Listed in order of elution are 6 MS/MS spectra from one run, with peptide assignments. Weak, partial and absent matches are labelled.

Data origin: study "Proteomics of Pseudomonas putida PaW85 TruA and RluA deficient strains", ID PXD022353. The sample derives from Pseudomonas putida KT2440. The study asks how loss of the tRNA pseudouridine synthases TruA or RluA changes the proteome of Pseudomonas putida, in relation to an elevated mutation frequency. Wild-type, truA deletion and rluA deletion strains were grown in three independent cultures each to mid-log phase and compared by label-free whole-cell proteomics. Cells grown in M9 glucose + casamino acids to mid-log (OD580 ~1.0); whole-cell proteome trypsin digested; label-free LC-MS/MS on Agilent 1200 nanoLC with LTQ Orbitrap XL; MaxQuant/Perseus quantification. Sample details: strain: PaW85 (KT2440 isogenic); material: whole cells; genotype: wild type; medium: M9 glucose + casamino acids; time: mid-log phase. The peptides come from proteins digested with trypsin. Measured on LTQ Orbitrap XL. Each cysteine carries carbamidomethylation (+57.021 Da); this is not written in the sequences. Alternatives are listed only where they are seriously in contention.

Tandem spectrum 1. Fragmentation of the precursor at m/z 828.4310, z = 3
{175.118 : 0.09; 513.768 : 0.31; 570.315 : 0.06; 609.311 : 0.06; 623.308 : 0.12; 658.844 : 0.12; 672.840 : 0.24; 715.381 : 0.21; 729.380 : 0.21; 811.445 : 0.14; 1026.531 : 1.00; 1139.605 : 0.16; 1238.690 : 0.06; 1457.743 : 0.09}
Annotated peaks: 175.118 y1, 513.768 y10 2+, 570.315 y11 2+, 623.308 b12 2+, 672.840 b13 2+, 729.380 b14 2+, 1026.531 y10, 1139.605 y11, 1238.690 y12, 1457.743 b14
Potential peptides:
1. RSEEESKTAGGIVLPGSAAEKPNR (prob. 60%)

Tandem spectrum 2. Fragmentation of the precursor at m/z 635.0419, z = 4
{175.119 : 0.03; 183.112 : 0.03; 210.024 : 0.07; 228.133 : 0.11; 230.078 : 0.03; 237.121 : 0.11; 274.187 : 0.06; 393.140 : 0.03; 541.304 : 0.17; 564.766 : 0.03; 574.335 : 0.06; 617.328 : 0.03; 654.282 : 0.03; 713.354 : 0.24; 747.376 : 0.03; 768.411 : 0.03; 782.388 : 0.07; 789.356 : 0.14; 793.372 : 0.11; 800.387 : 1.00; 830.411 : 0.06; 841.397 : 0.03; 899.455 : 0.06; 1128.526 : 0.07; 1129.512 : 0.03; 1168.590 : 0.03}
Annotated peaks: -
Potential peptides: not identified

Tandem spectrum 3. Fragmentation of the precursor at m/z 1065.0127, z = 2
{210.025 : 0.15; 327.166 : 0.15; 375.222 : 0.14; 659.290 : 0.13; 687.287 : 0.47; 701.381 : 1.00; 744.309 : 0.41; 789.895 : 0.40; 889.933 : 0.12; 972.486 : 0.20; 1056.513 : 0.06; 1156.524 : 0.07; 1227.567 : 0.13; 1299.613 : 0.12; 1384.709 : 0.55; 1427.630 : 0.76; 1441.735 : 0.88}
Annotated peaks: -
Potential peptides: no peptide assigned

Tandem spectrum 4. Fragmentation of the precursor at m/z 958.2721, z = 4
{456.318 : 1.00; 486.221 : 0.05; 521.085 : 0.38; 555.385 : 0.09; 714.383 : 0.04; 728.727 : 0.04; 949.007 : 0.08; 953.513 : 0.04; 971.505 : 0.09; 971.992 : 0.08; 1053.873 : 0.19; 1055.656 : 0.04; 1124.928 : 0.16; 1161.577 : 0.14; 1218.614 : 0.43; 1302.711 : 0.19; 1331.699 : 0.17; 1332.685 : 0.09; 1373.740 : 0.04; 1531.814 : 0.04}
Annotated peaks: -
Potential peptides: unidentified

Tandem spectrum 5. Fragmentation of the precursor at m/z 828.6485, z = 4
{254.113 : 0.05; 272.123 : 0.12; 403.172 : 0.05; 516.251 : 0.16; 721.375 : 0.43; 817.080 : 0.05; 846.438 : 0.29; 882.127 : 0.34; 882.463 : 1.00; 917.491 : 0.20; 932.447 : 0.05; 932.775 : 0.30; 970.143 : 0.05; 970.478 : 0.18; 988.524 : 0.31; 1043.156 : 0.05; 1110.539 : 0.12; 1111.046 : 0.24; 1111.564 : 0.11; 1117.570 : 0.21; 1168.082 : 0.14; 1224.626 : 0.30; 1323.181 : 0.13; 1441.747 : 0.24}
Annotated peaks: -
Potential peptides: unknown

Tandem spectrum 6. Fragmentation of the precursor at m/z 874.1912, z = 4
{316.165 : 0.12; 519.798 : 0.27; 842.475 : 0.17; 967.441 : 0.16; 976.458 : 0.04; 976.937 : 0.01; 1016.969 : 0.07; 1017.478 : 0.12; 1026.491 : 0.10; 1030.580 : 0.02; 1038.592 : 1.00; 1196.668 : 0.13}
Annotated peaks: -
Potential peptides: not identified